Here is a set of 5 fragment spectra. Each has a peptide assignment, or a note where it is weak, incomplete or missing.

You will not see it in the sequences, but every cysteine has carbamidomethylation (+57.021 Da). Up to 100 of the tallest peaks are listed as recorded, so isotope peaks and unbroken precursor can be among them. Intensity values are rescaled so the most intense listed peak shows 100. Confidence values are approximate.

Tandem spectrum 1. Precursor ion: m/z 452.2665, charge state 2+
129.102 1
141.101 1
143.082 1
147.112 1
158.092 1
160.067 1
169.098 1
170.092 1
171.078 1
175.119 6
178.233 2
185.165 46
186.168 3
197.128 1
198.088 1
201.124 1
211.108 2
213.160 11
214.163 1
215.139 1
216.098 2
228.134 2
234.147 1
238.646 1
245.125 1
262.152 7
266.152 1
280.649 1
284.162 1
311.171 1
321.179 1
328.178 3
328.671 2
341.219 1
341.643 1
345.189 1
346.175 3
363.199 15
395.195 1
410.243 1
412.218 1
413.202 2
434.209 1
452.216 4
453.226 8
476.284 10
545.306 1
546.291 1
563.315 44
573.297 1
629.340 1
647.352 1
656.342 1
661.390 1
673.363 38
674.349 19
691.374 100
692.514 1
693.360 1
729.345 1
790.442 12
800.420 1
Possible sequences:
- LVQSLTSR | 99%
Elemental formula: C38H70N12O13
Precursor mass error: -0.1 ppm
Bonds covered: 7 of 7
Source protein: Gamma-secretase subunit Aph-1 (LOC113497524, A0A7E5VXQ8)
Residues: 232-239
Protein's organism: Trichoplusia ni
Marked peaks: 691.37 -> y6, 185.17 -> a2, 563.32 -> y5, 673.36 -> y6-H2O, 674.35 -> y6-NH3, 363.20 -> y3, 790.44 -> y7, 213.16 -> b2, 476.28 -> y4, 262.15 -> y2, 175.12 -> y1, 186.17 -> a2 M+1, 346.18 -> y3-NH3, 228.13 -> internal-VQ, 216.10 -> internal-QS, 341.22 -> b3, 198.09 -> internal-QS-H2O, 245.13 -> y2-NH3, 158.09 -> y1-NH3, 545.31 -> y5-H2O, 215.14 -> internal-LT, 238.65 -> y4++, 410.24 -> b4-H2O, 546.29 -> y5-NH3, 197.13 -> internal-LT-H2O, 201.12 -> internal-SL, 345.19 -> y3-H2O, 214.16 -> b2 M+1

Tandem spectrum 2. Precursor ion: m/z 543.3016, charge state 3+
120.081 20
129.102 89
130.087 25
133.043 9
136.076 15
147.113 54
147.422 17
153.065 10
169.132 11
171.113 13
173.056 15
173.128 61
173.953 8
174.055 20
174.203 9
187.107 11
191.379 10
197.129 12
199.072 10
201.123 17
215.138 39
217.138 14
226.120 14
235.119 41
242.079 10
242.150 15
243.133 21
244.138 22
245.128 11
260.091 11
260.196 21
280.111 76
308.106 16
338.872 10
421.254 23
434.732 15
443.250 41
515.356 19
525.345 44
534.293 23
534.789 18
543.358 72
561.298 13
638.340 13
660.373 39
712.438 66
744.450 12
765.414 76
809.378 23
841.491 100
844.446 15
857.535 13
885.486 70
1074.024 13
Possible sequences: no peptide assigned

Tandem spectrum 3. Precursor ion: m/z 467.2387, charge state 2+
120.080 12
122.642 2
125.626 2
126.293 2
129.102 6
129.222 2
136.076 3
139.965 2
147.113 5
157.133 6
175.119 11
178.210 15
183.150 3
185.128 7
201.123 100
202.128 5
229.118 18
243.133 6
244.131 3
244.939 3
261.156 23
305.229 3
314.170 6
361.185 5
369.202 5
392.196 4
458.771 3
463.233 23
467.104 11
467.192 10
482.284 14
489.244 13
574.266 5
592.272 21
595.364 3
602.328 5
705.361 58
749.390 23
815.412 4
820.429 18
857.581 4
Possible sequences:
- DILEAMNK | 98%
Elemental formula: C39H68N10O14S
Precursor mass error: -0.9 ppm
Bonds covered: 6 of 7
Marked peaks: 201.12 -> a2, 705.36 -> y6, 261.16 -> y2, 463.23 -> y4, 592.27 -> y5, 229.12 -> b2, 314.17 -> internal-LEA, 129.10 -> y1-H2O, 243.13 -> internal-LE, 574.27 -> y5-H2O, 202.13 -> a2 M+1, 147.11 -> y1, 392.20 -> y3, 244.13 -> y2-NH3

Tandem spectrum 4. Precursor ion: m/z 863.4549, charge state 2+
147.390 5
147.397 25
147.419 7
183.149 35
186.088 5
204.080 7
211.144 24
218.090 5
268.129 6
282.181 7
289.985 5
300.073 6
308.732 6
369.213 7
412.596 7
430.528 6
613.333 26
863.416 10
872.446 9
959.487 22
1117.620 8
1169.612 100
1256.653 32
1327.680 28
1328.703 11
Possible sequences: none found

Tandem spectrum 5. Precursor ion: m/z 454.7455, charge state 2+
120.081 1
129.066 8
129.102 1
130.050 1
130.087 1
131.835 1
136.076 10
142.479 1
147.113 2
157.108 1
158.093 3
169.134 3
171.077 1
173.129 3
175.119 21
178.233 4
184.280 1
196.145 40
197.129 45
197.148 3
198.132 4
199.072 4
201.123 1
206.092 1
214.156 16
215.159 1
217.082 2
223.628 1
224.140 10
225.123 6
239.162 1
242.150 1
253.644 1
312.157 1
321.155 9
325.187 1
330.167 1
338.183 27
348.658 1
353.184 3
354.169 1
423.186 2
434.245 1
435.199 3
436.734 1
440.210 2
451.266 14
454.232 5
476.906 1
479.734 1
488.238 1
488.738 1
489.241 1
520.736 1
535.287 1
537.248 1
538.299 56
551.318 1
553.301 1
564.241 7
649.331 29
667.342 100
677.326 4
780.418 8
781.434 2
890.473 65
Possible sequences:
- QIESLYR | 99%
Elemental formula: C40H65N11O13
Precursor mass error: +0.1 ppm
Bonds covered: 6 of 6
Source protein: protein-tyrosine-phosphatase (LOC113497970, A0A7E5VZB1)
Residues: 199-205
Protein's organism: Trichoplusia ni
Marked peaks: 667.34 -> y5, 538.30 -> y4, 649.33 -> y5-H2O, 338.18 -> y2, 175.12 -> y1, 214.16 -> a2, 451.27 -> y3, 224.14 -> b2-H2O, 136.08 -> imm. Y, 321.16 -> y2-NH3, 780.42 -> y6, 225.12 -> b2-NH3, 199.07 -> internal-ES-H2O, 158.09 -> y1-NH3, 353.18 -> b3-H2O, 173.13 -> internal-SL-CO, 440.21 -> b4-H2O, 217.08 -> internal-ES, 553.30 -> b5-H2O, 354.17 -> b3-NH3, 330.17 -> internal-IES, 312.16 -> internal-IES-H2O, 242.15 -> b2, 434.25 -> y3-NH3, 201.12 -> internal-SL, 215.16 -> a2 M+1, 157.11 -> y1-H2O

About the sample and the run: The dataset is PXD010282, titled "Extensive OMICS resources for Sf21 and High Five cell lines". The study covers Spodoptera frugiperda and Trichoplusia ni. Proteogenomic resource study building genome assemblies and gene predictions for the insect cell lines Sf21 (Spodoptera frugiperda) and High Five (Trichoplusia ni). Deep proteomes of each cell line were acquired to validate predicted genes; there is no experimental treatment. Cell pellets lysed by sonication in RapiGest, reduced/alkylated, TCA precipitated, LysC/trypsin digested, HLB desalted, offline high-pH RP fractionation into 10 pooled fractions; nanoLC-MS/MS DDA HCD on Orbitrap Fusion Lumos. Enzyme: trypsin. These are deconvoluted peaks, so an ion of higher charge, the precursor included, can appear at its 1+ m/z.